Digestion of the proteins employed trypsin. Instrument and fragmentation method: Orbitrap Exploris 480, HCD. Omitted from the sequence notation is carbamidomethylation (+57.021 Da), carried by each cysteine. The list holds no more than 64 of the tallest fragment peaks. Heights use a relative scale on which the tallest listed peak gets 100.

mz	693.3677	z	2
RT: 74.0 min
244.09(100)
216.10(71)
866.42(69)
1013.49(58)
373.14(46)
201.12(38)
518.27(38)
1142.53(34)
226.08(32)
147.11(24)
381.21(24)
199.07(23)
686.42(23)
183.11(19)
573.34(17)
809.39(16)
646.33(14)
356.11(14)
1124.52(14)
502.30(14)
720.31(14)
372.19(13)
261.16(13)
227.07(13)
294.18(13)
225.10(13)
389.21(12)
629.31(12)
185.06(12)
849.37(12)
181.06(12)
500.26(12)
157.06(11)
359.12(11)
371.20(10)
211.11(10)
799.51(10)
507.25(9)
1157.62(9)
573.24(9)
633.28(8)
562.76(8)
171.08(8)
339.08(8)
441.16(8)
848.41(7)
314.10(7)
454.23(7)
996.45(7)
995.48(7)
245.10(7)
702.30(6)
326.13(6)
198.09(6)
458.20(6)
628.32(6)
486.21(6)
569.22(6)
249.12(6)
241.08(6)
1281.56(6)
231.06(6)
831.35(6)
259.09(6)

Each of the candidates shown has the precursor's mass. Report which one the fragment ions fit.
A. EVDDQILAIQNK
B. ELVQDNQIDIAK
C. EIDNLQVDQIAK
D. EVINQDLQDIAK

A - EVDDQILAIQNK.

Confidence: 99%
Peak assignments:
- y1, 147.11
- a2, 201.12
- b2-H2O, 211.11
- y2, 261.16
- b3-H2O, 326.13
- DDQ internal, 359.12
- y3-H2O, 371.20
- y3-NH3, 372.19
- y3, 389.21
- b4-H2O, 441.16
- y4, 502.30
- b5-H2O, 569.22
- y5, 573.34
- y6, 686.42
- y7, 799.51
- y10, 1157.62